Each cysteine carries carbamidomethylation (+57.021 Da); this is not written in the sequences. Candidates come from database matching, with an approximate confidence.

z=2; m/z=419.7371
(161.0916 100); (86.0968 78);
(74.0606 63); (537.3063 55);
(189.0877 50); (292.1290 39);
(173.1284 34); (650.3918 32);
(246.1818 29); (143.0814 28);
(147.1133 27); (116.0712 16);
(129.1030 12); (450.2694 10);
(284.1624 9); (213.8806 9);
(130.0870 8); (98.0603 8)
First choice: TSLSGFVK, probability 0.75; else TSISGFVK, probability 0.25
The I/L forms fit the peaks equally well.
Measured neutral mass: 837.460 Da
Marked peaks (top candidate):
| m/z | ion |
|---|---|
| 74.0606 | a(1)+ |
| 86.0968 | L/I immonium |
| 129.1030 | y(1)-H2O+ |
| 130.0870 | y(1)-NH3+ |
| 147.1133 | y(1)+ |
| 161.0916 | a(2)+ |
| 189.0877 | b(2)+ |
| 246.1818 | y(2)+ |
| 284.1624 | b(3)-H2O+ |
| 292.1290 | internal SGF |
| 450.2694 | y(4)+ |
| 537.3063 | y(5)+ |
| 650.3918 | y(6)+ |

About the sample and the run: Sample organism: Microbacterium sp. Recorded for this sample: strain: Viu2A. The enzyme used for digestion was trypsin. The instrument was Q Exactive HF.